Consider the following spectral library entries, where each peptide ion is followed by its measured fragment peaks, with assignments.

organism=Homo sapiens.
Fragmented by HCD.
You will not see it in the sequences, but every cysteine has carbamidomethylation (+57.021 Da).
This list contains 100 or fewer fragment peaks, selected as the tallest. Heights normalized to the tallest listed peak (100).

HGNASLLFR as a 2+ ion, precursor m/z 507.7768
103.0211	1
110.0716	100 imm(H)
112.0873	1 imm(R-NH3)
115.0868	2
120.0811	5 imm(F)
124.9516	1
129.1023	10
130.0863	1
136.0757	13
138.0662	5
147.1128	2
157.1336	1
158.0923	2 y1-NH3
167.0926	6 a2
175.1190	13 y1
178.0606	1
194.1039	6
195.0876	36 b2
210.0255	2
212.0407	1
233.0925	1
249.1585	2
261.0361	19
291.1197	8 b3-H2O
305.1592	4 y2-NH3
309.1302	5 b3
322.1881	2 y2
380.1677	3 b4
435.2726	3 y3
490.2597	3
498.7730	16 precursor-H2O++
499.7574	4
580.2852	3 b6
635.3867	7 y5
676.3375	1 b7-NH3
693.3641	3 b7
706.4240	10 y6
737.3314	3
803.4393	5 y7-NH3
820.4673	25 y7
852.3568	2
859.4718	1 y8-H2O
860.4625	3 y8-NH3
872.4462	1
877.4888	63 y8
888.4490	2
Posterior probability: 99%

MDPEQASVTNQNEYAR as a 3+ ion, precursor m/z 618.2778
132.0775	6
136.0772	7 imm(Y)
146.7882	4
147.7531	4
149.8878	5
159.1136	8
174.0589	7
175.1202	47 y1
180.7065	7
180.8840	5
181.0617	6
199.1091	10 internal PE-CO
200.1066	6
201.0709	14
201.1056	6
216.0986	10 internal TN
219.0811	16 a2
222.4643	6
227.1041	31 internal PE
243.1122	7 internal NQ
244.1306	10
246.1576	38 y2
247.0761	37 b2
253.5474	7
257.7648	6
273.0311	27
284.0111	17
303.1796	12
315.0415	16
327.2589	6
345.3857	7
355.1630	83 internal PEQ
357.1791	10
371.1505	9
381.6830	12 y6-H2O++
409.1730	10
409.2184	69 y3
426.2002	40 internal PEQA
430.1880	11
495.2239	13
496.9949	14
498.2368	9 y8++
513.2346	13 internal PEQAS
524.9037	9
530.5797	11
538.2656	54 y4
539.0063	10
594.2915	15
601.2325	31 b5
652.3072	100 y5
672.2719	35 b6
673.8104	9
741.2911	39 b7-H2O
759.3026	16 b7
763.3400	30 y6-NH3
780.3658	43 y6
787.3555	10
840.3644	10 b8-H2O
858.3671	11 b8
877.3781	16 y7-NH3
894.4097	61 y7
905.3707	9
978.4398	15 y8-NH3
995.4618	66 y8
1026.6244	10
1069.9812	9
1116.8202	11
1521.2952	9
1734.7239	9
Posterior probability: 99%

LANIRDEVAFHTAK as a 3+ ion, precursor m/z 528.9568
110.0722	70 imm(H)
120.0817	35 imm(F)
129.1033	30 y1-H2O
130.0869	21 y1-NH3
136.0767	6
147.1138	43 y1
157.1345	100 a2
175.1199	8
185.1292	37 b2
191.1188	5
197.1300	4
200.1404	16 y2-H2O
201.1245	4 y2-NH3
218.1514	17 y2
221.1046	5 internal HT-H2O
228.6321	4 y4++
239.1150	26 internal HT
257.1407	4 internal FH-CO
259.3234	4
275.1716	4
283.1453	4
285.1361	20 internal FH
294.9505	4
299.1745	8 b3
301.0246	4
301.1894	4 y3-H2O
302.1673	4 y5++
310.1531	17 internal HTA
319.1990	50 y3
337.6882	4 y6++
356.1754	5 internal AFH
368.1725	9
377.2005	5
392.7223	5
393.9696	4
420.2408	7
438.2469	36 y4-H2O
442.2565	7
456.2587	33 y4
457.2193	7 internal AFHT
482.2357	5
496.9949	4
499.2664	20 internal NIRD
510.2462	7
541.7779	5
542.2737	7
556.8918	4
563.2993	8
569.2955	5
570.2984	23
570.7876	4
577.2965	7
577.7982	8
583.2933	17
585.3234	5 y5-H2O
587.3082	6 y10++
592.3007	15
600.3110	15
603.3299	45 y5
604.8185	8
605.3173	15
605.8068	15
611.2813	4
618.8137	38
627.8173	27
628.3056	44
640.3431	6
643.8525	15 y11++
656.3552	8 y6-H2O
663.3326	7
674.3643	56 y6
676.3610	5
683.3757	19 b6
683.8542	14
691.8709	29 y12-H2O++
692.3678	31 y12-NH3++
692.8605	9
699.3458	24
700.8705	92 y12++
718.3684	6
727.3825	59 y13-H2O++
736.3886	88 y13++
770.4170	5
773.4282	6 y7
784.4384	21 a7
798.4094	31
812.4295	49 b7
869.4537	28
884.4787	8 y8-H2O
911.4977	6 b8
917.4899	17
945.4821	44
982.5383	8 b9
988.5237	19
997.9642	6
1016.5209	55
1018.5361	7
1082.5464	8
1129.6144	9 b10
1153.5806	7
Posterior probability: 99%

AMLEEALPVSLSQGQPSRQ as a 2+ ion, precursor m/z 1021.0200
126.0534	2
129.1015	1
138.0535	2
143.1163	2
169.1315	2 internal PV-CO
171.1109	2
175.0894	3 a2
175.1174	2
186.0742	1
197.1270	2 internal PV
203.0846	6 b2
211.1424	1 internal LP
243.1336	6 internal LE
245.1295	1 internal ML
256.1631	2
259.0905	2 internal EE
271.1455	2
274.0895	3
292.1023	1
312.1151	2
314.1686	2 internal EAL
316.1683	5 b3
322.1870	9
330.1292	6 internal EEA
359.2056	1
367.1948	2
372.1746	4 internal LEE
374.1747	3 internal MLE
383.1530	1
387.2036	2
403.1606	1
417.2129	2 a4
425.2010	2
443.2122	5 internal LEEA
445.2112	3 b4
469.2315	2
470.2356	2 y4-NH3
471.2241	2
481.2260	2
487.2621	20 y4
496.2366	3
498.2348	3
513.2733	1
514.2560	4
516.2501	3
530.3003	1
532.2068	3
556.3018	1
574.2543	4 b5
594.3310	1
600.2712	3
617.2932	3 a6
627.2688	2
627.3423	2
629.3292	2
642.3299	4
645.2905	14 b6
664.3624	1
672.3405	6 y6
687.3349	2
713.3511	2
740.3657	1 b7-H2O
758.3707	5 b7
794.3625	2
797.4104	2
800.3937	2 y7
820.8782	2
852.8840	3
887.4318	9 y8
1000.5192	4 y9
1002.4571	2
1003.5233	5
1087.5491	10 y10
1137.6008	2
1186.6152	2 y11
1199.5924	6
1265.6477	2 y12-H2O
1266.6545	4
1283.6692	100 y12
1294.6245	2
1346.6466	1
1358.6350	4
1396.7527	9 y13
1467.7964	5 y14
1596.8275	3 y15
Posterior probability: 99%

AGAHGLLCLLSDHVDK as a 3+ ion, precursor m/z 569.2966
110.0719	38 imm(H)
116.0170	6
120.0815	16
129.0668	3 b2
129.1027	26 y1-H2O
130.0870	14 y1-NH3
133.0434	46 imm(C(cam))
136.0762	5
143.1181	3
147.1134	20 y1
149.0239	6
157.0977	17
175.1194	5
183.1134	4
183.1496	3
187.1435	3
199.1806	5
209.1408	3 internal HV-CO
211.1456	4
213.9934	5
232.0032	4
237.1342	6 internal HV
239.0949	11
246.1275	5 internal LC-CO
253.0933	3 internal DH
255.0186	3
256.0025	3
257.0010	3
259.1917	6
262.1400	16 y2
272.1741	3
274.0144	17
274.1208	4 internal LC
279.1586	6
284.0099	24
295.1051	4
299.0611	5
309.1685	7 a4
311.2335	13
337.1626	7 b4
340.1260	25 internal SDH
344.1791	3 y3-NH3
352.1623	4 internal DHV
354.2973	3
355.0705	36
361.2078	6 y3
369.1213	6
371.1024	27
371.3156	5
373.0802	3
391.2824	7
394.1809	8 b5
419.3168	6
429.0892	14
431.0871	4
439.1952	17 internal SDHV
445.1218	36
447.1182	5
453.2115	5 internal LSDH
453.9767	4
454.9739	5
455.9656	5
465.9591	5
479.2710	11 a6
480.9640	6
496.9918	3
497.4565	19
498.2648	30 y4
499.2744	13
507.2665	32 b6
507.9766	5
511.4729	13
519.1371	4
524.2837	5
536.1684	11
538.1590	4
549.3135	3
552.2827	17
554.2213	13
555.2327	4
592.3583	7 a7
602.3339	5
612.1911	4
613.2950	18 y5
620.3511	47 b7
637.3788	5
645.3627	6
667.3062	12
682.3109	5 y6-H2O
689.3723	24
700.3262	100 y6
752.3942	4
753.3738	4
761.4061	3
780.3835	63 b8
795.3969	4 y7-H2O
813.4118	63 y7
865.4664	3 a9
893.4677	36 b9
926.4899	20 y8
Posterior probability: 99%

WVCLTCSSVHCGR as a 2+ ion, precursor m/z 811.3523
101.0711	5
102.0548	6
110.0711	23 imm(H)
117.1022	3
120.0804	16
127.0862	3
129.1021	31
130.0649	21
130.0858	12
132.0805	3
133.0428	27 imm(C(cam))
136.0756	5
147.1124	25
149.0806	4
155.0816	3
157.1076	3 y1-H2O
158.0910	3 y1-NH3
159.0913	43 imm(W)
159.8405	3
167.0918	5
169.0965	3
170.0592	12
173.1275	13
175.1186	21 y1
183.1119	4
186.1267	14
187.0711	3
187.0863	14
196.1111	3
201.1227	5
213.1383	11
215.1378	5 internal LT
217.0976	3
226.1533	4
228.1334	3
229.7336	3
232.1401	23 y2
241.1329	37
242.1485	11
243.1883	3
244.1639	19
246.1261	38 internal CL-CO
258.1340	4
258.1597	100 a2
260.1061	5 internal VC
260.1965	4
262.0844	5 internal TC
269.1266	11
274.1209	17 internal CL
282.1819	4
286.1547	46 b2
308.1050	3
310.1530	3
318.6704	3
338.1487	5
355.1749	19
357.1569	10 internal CLT-H2O
367.1964	3
375.1707	19 internal CLT
392.1682	31 y3
429.1585	5
446.1844	53 b3
481.7010	3 y8++
512.1932	4
523.2202	4 y9-H2O++
529.2294	46 y4
532.2229	12 y9++
532.8045	5
584.7582	3
615.2926	3
628.2942	17 y5
629.2886	4
644.8929	4
659.7711	4 y11-H2O++
660.2655	9 y11-NH3++
668.7763	33 y11++
712.0371	3
715.3257	20 y6
718.3110	4 y12++
719.3124	5
741.3490	9
748.3594	10
783.8956	3
791.4246	4
792.4227	12
801.4278	6
801.9413	4
802.3535	37 y7
802.8400	14 precursor-NH3++
809.4514	22
945.3737	4 y8-NH3
962.3878	64 y8
979.4652	4
1046.3969	4 y9-NH3
1063.4387	90 y9
1176.5168	51 y10
1178.5123	4
1277.5582	4
1319.5027	4 y11-NH3
1336.5504	79 y11
Posterior probability: 99%